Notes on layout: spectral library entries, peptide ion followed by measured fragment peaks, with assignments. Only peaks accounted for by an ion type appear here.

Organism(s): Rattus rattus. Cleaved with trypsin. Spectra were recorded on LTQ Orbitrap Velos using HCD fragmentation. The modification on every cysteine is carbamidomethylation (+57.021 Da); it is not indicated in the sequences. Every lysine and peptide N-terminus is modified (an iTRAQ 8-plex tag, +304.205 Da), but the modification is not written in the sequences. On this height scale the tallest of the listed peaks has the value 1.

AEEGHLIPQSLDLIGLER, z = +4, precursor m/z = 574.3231
    110.071,0.14 [H immonium]
    143.118,0.07 [int IG-CO]
    171.113,0.06 [int IG]
    173.128,0.09 [int SL-CO]
    175.119,0.33 [y1]
    201.124,0.13 [int SL]
    226.119,0.34 [int PQ]
    229.118,0.08 [int LD]
    287.135,0.07 [y2-NH3]
    295.140,0.28 [int PQS-H2O]
    313.151,0.20 [int PQS]
    376.248,0.08 [b1]
    414.710,1.00 [b5(2+)]
    417.245,0.08 [y3]
    452.279,0.07 [int LIPQ]
    471.252,0.70 [b6(2+)]
    474.267,0.86 [y4]
    505.289,0.07 [b2]
    527.794,0.28 [b7(2+)]
    541.262,0.31 [int PQSLD]
    587.351,0.44 [y5]
    634.331,0.10 [b3]
    691.352,0.22 [b4]
    700.437,0.21 [y6]
    797.922,0.08 [b12(2+)]
    800.417,0.08 [a5]
    815.462,0.34 [y7]
    828.412,0.41 [b5]
    941.497,0.40 [b6]
    1054.581,0.52 [b7]
Estimated confidence: confident, 99%

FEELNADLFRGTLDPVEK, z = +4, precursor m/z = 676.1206
    102.055,0.12 [E immonium]
    169.134,0.35 [int PV-CO]
    197.129,0.16 [int PV]
    305.209,0.16 [cleaved tag]
    326.172,0.08 [int LDP]
    388.743,0.16 [y4(2+)]
    451.315,0.66 [y1]
    452.277,0.33 [b1]
    562.347,0.34 [y2-H2O]
    580.358,1.00 [y2]
    679.426,0.15 [y3]
    710.363,0.66 [b3]
    776.481,0.14 [y4]
    823.448,0.18 [b4]
    905.985,0.14 [b13(2+)]
    937.487,0.12 [b5]
    954.490,0.10 [b14-H2O(2+)]
    954.992,0.16 [b14-NH3(2+)]
    963.498,0.91 [b14(2+)]
    1123.553,0.14 [b7]
Estimated confidence: confident, 99%

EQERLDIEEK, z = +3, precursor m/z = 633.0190
    102.055,0.17 [E immonium]
    305.208,0.11 [cleaved tag]
    424.231,0.20 [b4(2+)]
    434.252,0.53 [b1]
    451.316,0.20 [y1]
    538.286,1.00 [b6(2+)]
    562.308,0.29 [b2]
    659.349,0.12 [b8(2+)]
    691.356,0.19 [b3]
    830.430,0.11 [b4-NH3]
    1058.534,0.16 [b6-NH3]
    1075.563,0.25 [b6]
Estimated confidence: confident, 99%

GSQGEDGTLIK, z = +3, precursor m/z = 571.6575
    102.055,0.20 [E immonium]
    305.210,0.22 [cleaved tag]
    362.231,0.41 [b1]
    431.254,0.15 [b2-H2O]
    449.262,0.22 [b2]
    451.315,1.00 [y1]
    564.398,0.51 [y2]
    577.320,0.31 [b3]
    634.341,0.23 [b4]
    763.389,0.22 [b5]
    878.412,0.20 [b6]
    1018.470,0.33 [b8-H2O]
Estimated confidence: confident, 99%

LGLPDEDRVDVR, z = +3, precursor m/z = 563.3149
    112.087,0.04 [R-NH3 immonium]
    158.092,0.08 [y1-NH3]
    175.119,0.35 [y1]
    213.087,0.05 [int PD]
    257.161,0.09 [y2-NH3]
    274.187,1.00 [y2]
    305.209,0.04 [cleaved tag]
    322.696,0.04 [y5(2+)]
    342.129,0.03 [int PDE]
    371.204,0.09 [y3-H2O]
    390.298,0.04 [a1]
    418.294,0.11 [b1]
    457.156,0.03 [int PDED]
    475.315,0.21 [b2]
    486.230,0.07 [int DRVD]
    488.281,0.03 [y4]
    560.405,0.04 [a3]
    588.398,0.04 [b3]
Estimated confidence: confident, 99%

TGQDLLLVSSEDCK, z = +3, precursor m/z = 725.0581
    133.043,0.03 [C(cam) immonium]
    187.108,0.04 [int VS]
    189.087,0.03 [int SE-CO]
    217.082,0.03 [int SE]
    301.113,0.03 [int GQD]
    305.209,0.06 [cleaved tag]
    406.257,0.11 [b1]
    451.315,0.17 [y1]
    463.278,0.05 [b2]
    591.336,0.09 [b3]
    611.345,0.13 [y2]
    688.352,0.04 [b4-H2O]
    706.363,1.00 [b4]
    791.452,0.08 [a5]
    819.447,0.65 [b5]
    904.535,0.07 [a6]
    932.532,0.41 [b6]
    1029.478,0.05 [y6]
    1045.614,0.07 [b7]
Estimated confidence: confident, 99%